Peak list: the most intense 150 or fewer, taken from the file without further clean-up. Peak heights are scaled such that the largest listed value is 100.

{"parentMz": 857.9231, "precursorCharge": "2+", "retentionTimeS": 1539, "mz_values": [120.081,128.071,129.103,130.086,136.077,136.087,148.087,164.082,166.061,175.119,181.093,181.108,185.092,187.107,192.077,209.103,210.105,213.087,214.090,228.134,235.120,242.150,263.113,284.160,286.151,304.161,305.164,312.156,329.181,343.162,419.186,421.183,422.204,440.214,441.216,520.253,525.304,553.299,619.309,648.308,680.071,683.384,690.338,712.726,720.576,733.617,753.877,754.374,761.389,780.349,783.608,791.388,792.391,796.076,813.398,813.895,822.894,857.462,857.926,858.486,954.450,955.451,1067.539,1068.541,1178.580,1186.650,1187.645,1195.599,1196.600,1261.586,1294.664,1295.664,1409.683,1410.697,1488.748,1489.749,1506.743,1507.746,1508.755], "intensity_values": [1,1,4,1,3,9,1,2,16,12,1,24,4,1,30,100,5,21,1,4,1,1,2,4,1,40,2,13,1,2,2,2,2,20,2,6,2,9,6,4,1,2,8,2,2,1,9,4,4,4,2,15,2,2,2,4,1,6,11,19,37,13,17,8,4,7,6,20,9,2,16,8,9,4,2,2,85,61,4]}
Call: AHPDVQIYTASIDER
ID confidence: confident, 99%
Alternative assignments: -
Modified residues: none
Formula: C74H115N21O26
Mass error: -0.3 ppm
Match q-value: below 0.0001
Precursor neutral mass: 1713.832 Da
Matched peaks: 136.077: immonium Y, 175.119: y1, 181.108: a2, 185.092: internal PD-CO, 209.103: b2, 210.105: b2 isotope, 213.087: internal PD, 214.090: internal PD isotope, 228.134: internal VQ, 235.120: internal HP, 242.150: internal QI, 286.151: y2-H2O, 304.161: y2, 305.164: y2 isotope, 312.156: internal PDV, 343.162: internal DVQ, 419.186: y3, 421.183: b4, 440.214: internal PDVQ, 441.216: internal PDVQ isotope, 520.253: b5, 553.299: internal PDVQI, 619.309: y5, 648.308: b6, 690.338: y6, 753.877: y13++, 754.374: y13++ isotope, 761.389: b7, 791.388: y7, 792.391: y7 isotope, 813.398: y14-H2O++, 813.895: y14-NH3++, 857.926: precursor++, 954.450: y8, 955.451: y8 isotope, 1067.539: y9, 1068.541: y9 isotope, 1178.580: y10-NH3, 1195.599: y10, 1196.600: y10 isotope, 1294.664: y11, 1295.664: y11 isotope, 1409.683: y12, 1410.697: y12 isotope, 1488.748: y13-H2O, 1489.749: y13-H2O isotope, 1506.743: y13, 1507.746: y13 isotope, 1508.755: y13 2nd isotope

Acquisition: The protease used was trypsin. Acquired on Q Exactive.